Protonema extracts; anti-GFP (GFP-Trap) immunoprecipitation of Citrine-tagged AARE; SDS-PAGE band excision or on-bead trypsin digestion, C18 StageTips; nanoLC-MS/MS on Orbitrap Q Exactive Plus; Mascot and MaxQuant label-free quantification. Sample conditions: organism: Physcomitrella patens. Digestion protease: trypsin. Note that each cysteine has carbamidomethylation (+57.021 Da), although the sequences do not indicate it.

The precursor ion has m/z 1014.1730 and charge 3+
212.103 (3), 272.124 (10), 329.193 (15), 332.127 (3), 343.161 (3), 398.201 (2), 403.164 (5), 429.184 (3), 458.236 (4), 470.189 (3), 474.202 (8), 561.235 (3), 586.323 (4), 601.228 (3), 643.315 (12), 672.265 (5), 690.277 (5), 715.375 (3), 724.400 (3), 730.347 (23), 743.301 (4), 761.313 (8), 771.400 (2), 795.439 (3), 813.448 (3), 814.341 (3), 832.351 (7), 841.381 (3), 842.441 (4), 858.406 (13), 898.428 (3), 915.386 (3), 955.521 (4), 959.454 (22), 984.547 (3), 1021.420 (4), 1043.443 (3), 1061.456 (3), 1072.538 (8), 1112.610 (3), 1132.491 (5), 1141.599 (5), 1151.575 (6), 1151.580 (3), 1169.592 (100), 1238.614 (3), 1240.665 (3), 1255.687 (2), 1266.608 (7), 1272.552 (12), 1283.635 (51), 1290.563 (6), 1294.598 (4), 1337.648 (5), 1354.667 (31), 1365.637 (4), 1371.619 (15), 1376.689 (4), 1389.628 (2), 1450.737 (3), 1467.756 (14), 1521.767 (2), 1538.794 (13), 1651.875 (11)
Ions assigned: 329.193 is y3 +GPR; 458.236 is y4 +E; 643.315 is y7 +GGA; 730.347 is y8 +S; 858.406 is y9 +Q; 959.454 is y10 +T; 1072.538 is y11 +L; 1169.592 is y12 +P; 1283.635 is y13 +N; 1354.667 is y14 +A; 1467.756 is y15 +L; 1538.794 is y16 +A; 1651.875 is y17 +L; 272.124 is b3 +AAE; 403.164 is b4 +M; 474.202 is b5 +A; 561.235 is b6 +S; 690.277 is b7 +E; 761.313 is b8 +A; 832.351 is b9 +A; 1061.456 is b11 +TQ; 1132.491 is b12 +A; 1290.563 is b14 +GT; 1389.628 is b15 +V; 841.381 is y9-17; 1151.580 is y12-18; 1266.608 is y13-17; 1337.648 is y14-17; 1450.737 is y15-17; 1521.767 is y16-17; 1376.689 is y29-17(2+); 672.265 is b7-18; 743.301 is b8-18; 814.341 is b9-18; 915.386 is b10-18; 1043.443 is b11-18; 1272.552 is b14-18; 1371.619 is b15-18; 212.103 is int NP; 332.127 is int AEM
Plausible peptides:
1) AAEMASEAATQAGTVLALANPLTQSGGAEGPR (0.99)
Calculated mass: 3039.4931 Da | Precursor mass error: +1.3 ppm | Explained intensity: 85% | Backbone bonds with an ion: 23 of 31 | Neutral mass: 3039.497 Da | Order not shown by the fragments: A1-E3, T10-Q11, G13-T14, G26-A28, G30-R32